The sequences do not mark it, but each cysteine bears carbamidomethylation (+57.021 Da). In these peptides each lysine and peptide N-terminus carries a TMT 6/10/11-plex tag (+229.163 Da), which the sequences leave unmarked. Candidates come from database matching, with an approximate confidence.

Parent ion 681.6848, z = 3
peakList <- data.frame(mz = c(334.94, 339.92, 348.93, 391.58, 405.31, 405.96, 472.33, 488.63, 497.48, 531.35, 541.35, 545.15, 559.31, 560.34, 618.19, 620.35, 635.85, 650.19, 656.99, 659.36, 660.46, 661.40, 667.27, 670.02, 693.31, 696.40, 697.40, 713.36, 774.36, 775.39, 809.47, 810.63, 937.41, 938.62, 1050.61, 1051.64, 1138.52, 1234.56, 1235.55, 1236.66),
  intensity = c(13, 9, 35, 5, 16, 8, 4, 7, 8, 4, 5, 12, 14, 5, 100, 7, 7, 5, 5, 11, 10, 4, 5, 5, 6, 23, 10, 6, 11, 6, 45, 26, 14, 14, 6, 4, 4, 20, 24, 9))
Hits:
1. ELSHLPSLYDYSAYR | confident
Mods: only the fixed ones
Elemental formula: C91[13C]4H140N21[15N]O28
Mass error: +0.7 ppm
Bond coverage: 8 of 14
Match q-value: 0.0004
Protein match: Complement component C7 (C7, P10643)
Location: 279-293
Protein's organism: Homo sapiens
Neutral mass: 2042.033 Da
Order not shown by the fragments: E1-L2, P6-S7, Y11-R15
Fragment matches:
  348.93 b4(2+)
  405.31 b5(2+)
  472.33 b2
  497.48 b7(2+)
  531.35 a3
  541.35 b3-H2O
  559.31 b3
  618.19 y10(2+)
  635.85 b9(2+)
  659.36 y5
  696.40 b4
  697.40 b4 M+1
  774.36 y6
  775.39 y6 M+1
  809.47 b5
  810.63 b5 M+1
  937.41 y7
  1050.61 y8
  1051.64 y8 M+1
  1234.56 y10

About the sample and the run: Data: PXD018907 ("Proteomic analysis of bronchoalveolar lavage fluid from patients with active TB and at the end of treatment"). Sample origin: Homo sapiens. Sample details: material: bronchoalveolar lavage fluid supernatant; mixed groups: active TB pretreatment and end of treatment in one TMT set; extract: albumin and IgG depleted, C18 StageTip fractionated peptides; fraction: fraction 6. enzyme=trypsin. Instrument: Orbitrap Fusion Lumos; fragmentation: CID. Fragment m/z values are accurate only to about 0.5.